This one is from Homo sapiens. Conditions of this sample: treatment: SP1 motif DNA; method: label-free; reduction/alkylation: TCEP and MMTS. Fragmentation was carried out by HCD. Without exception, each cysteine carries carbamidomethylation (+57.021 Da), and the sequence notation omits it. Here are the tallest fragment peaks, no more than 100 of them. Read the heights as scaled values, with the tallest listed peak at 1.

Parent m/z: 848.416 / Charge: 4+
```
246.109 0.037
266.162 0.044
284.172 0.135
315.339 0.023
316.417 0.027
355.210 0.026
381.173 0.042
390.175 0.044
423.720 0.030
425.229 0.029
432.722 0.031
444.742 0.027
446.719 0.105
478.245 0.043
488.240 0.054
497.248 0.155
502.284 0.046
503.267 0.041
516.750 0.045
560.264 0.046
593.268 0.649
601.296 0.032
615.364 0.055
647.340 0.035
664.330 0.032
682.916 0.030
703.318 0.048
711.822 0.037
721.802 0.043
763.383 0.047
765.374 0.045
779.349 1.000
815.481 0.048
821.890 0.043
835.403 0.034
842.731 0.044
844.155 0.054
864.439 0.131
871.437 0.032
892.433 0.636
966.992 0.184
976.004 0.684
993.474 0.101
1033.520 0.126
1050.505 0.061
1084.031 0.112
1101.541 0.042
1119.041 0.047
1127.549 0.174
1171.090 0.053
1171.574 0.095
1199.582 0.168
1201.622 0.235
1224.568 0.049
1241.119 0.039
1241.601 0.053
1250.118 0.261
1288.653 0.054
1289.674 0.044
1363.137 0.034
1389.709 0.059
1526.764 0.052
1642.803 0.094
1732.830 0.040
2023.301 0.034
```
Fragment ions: 284.172 = y2 +HK, 355.210 = y3 +A, 502.284 = y4 +F, 615.364 = y5 +L, 815.481 = y7 +SL, 1201.622 = y11, 1288.653 = y12 +S, 1389.709 = y13 +T, 1526.764 = y14 +H, 976.004 = y18++, 1033.520 = y19++ +D, 1084.031 = y20++ +T, 1127.549 = y21++ +S, 1199.582 = y23++ +GS, 1250.118 = y24++ +T, 871.437 = y25+++ +L, 478.245 = b4, 593.268 = b5 +D, 779.349 = b6 +W, 390.175 = b6++, 892.433 = b7 +L, 446.719 = b7++, 993.474 = b8 +T, 497.248 = b8++, 1050.505 = b9 +G, 1224.568 = b11 +SS, 266.162 = y2-H2O, 966.992 = y18-H2O++, 1119.041 = y21-NH3++, 1241.119 = y24-H2O++, 1241.601 = y24-NH3++, 381.173 = b6-H2O++, 488.240 = b8-H2O++, 516.750 = b9-H2O++, 560.264 = b10-H2O++, 711.822 = b13-H2O++, 1732.830 = b16-NH3, 864.439 = a7, 844.155 = prec-NH3++++, 246.109 = internal-TGS
Possible sequences:
  RSSFDWLTGSSTDPLVDHTSPSSDSLLFAHK	99%
PTMs: none | Calculated monoisotopic mass: 3389.6164 Da | Matched intensity: 85% | Protein: DNA-dependent protein kinase catalytic subunit (PRKDC, P78527) | Residues: 2653-2683 | Taxon: Homo sapiens | Precursor neutral mass: 3389.635 Da